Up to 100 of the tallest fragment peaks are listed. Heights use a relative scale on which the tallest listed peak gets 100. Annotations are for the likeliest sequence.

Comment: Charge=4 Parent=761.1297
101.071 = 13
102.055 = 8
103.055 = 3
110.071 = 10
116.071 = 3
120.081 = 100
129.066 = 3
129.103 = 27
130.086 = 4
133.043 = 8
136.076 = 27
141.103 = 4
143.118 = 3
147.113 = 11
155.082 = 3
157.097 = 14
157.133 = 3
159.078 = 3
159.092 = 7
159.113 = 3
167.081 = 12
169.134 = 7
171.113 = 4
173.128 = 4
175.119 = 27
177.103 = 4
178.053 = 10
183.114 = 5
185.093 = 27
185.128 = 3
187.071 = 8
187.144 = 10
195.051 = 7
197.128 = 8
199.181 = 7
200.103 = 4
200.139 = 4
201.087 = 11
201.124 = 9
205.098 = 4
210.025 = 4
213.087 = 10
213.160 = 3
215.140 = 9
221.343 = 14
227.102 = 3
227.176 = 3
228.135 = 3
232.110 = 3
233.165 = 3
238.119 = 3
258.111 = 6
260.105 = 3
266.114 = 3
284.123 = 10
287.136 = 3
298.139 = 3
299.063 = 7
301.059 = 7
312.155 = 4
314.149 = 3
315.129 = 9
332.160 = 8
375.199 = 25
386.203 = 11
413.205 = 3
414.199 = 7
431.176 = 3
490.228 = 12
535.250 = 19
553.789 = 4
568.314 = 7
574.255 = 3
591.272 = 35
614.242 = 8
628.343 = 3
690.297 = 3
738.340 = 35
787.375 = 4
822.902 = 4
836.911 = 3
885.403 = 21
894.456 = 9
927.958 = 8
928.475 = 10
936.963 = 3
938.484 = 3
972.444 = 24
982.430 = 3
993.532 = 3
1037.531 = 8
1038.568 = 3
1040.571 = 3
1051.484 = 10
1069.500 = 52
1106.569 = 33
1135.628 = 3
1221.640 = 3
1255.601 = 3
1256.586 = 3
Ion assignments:
ion	m/z
y1	175.12
y3	375.20
y4	490.23
y5	591.27
y6	738.34
y7	885.40
y8	972.44
y9	1069.50
y9++	535.25
y11	1255.60
b4	431.18
b14++	787.38
b15++	836.91
b17++	936.96
y2-NH3	287.14
y5-NH3	574.26
y9-H2O	1051.48
b2-H2O	213.09
b3-H2O	284.12
b6-H2O	614.24
b17-H2O++	927.96
b17-NH3++	928.48
a1	102.06
internal PS-CO	157.10
internal DA-CO	159.08
internal PS-H2O	167.08
internal PV-CO	169.13
internal SL-CO	173.13
internal SL-H2O	183.11
internal PS	185.09
internal DA	187.07
internal PV	197.13
internal AE	201.09
internal SL	201.12
internal VI	213.16
internal C[Carbamidomethyl]V-CO	232.11
internal C[Carbamidomethyl]V	260.11
internal PSF-H2O	314.15
internal AEN	315.13
internal PSF	332.16
internal PVTD	413.21
imm(F)	120.08
imm(C(cam))	133.04
Putative IDs:
- ETAENSLKKPVTDC[Carbamidomethyl]VISVPSFFTDAER as its M+1 isotope (probable, 90%)
Modifications: carbamidomethylation on C14
Calculated mass: 3039.4859 Da
Matched intensity: 62%
Bonds covered: 13 of 26
Source protein: Heat shock protein 105 kDa (HSPH1, Q92598)
Residues: 127-153
Protein's organism: Homo sapiens
Order not fixed by the main ion series: E1-E4, N5-C14, A25-E26

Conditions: Source species: Homo sapiens. Conditions of this sample: material: colon tissue; method: LC-MS/MS, Q Exactive HF. The protein sample was treated with trypsin for digestion. The fragmentation method was HCD.